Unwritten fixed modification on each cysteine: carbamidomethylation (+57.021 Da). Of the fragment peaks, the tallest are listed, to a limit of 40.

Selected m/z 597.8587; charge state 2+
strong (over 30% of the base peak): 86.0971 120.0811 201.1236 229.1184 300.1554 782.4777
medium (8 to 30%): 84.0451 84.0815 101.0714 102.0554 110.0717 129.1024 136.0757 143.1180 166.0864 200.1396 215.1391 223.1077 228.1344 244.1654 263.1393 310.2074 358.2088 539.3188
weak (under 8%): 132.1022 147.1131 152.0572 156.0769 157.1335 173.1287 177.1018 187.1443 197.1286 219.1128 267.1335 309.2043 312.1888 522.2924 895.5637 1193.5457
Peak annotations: 147.11 -> y1, 244.17 -> y2, 358.21 -> y3, 782.48 -> y7, 895.56 -> y8, 229.12 -> b2, 300.16 -> b3, 129.10 -> y1-H2O, 201.12 -> a2, 187.14 -> internal-TL-CO, 197.13 -> internal-TL-H2O, 200.14 -> internal-LN-CO, 215.14 -> internal-TL, 228.13 -> internal-LN, 539.32 -> internal-PTLLN, 84.08 -> immonium K-NH3, 86.10 -> immonium L/I
Proposed sequence: DLALPTLLNPK
Assignment confidence: 99%
Modifications: none | Calculated mass: 1193.7020 Da | Precursor error: +0.7 ppm | Cleavages seen: 6 of 10 | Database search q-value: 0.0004 | Measured neutral mass: 1193.703 Da

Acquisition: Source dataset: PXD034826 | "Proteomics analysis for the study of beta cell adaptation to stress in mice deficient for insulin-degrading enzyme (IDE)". Sample from Mus musculus. Experimental condition: strain: NOD; material: pancreatic islets. enzyme=trypsin. Data were collected on timsTOF. Where isotope peaks gave a fragment's charge, it was converted to its singly charged m/z.